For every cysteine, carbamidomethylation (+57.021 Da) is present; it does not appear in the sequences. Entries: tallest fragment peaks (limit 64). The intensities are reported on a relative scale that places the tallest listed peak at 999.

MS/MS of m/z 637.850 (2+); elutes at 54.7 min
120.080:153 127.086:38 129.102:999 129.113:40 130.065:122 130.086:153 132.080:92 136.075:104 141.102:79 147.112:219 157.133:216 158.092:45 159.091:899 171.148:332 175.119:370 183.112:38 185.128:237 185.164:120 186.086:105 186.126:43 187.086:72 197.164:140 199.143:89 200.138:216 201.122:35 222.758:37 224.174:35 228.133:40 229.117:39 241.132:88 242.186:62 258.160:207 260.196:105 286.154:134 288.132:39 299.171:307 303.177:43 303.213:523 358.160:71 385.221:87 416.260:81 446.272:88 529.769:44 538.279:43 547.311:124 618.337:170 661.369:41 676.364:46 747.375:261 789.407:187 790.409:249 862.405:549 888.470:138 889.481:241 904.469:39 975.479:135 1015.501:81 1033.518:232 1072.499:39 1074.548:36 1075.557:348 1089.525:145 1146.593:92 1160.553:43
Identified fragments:
- y1-H2O, 129.102
- imm. W, 159.091
- y8, 1033.518
- y1, 147.112
- y1-NH3, 130.086
- y4, 547.311
- y2, 260.196
- y9, 1146.593
- y3, 446.272
- b8, 1015.501
- int EEV, 358.160
- b2, 242.186
- y5, 676.364
- y7, 904.469
- b2-H2O, 224.174
What it could be:
- KIEEVETWLK	secure
Mods: none | Formula: C59H95N13O18 | Explained intensity: 32% | Bond coverage: 8 of 9 | Precursor neutral mass: 1273.685 Da | Residues whose order the peaks leave open: E4-V5
Another precursor seems to contribute: LANIDEAMLQR, charge 2, m/z 637.33; its peaks: y1 175.119, b2 185.128, b3 299.171, y2 303.177, y3 416.260, y5 618.337, y6 747.375, y7 862.405, y9 1089.525

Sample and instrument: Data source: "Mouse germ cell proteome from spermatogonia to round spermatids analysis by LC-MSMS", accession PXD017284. Sample: Mus musculus. Recorded for this sample: material: male germ cells; fraction: fraction 2. Digested with trypsin. Fragment spectra were generated by HCD and measured on Q Exactive HF.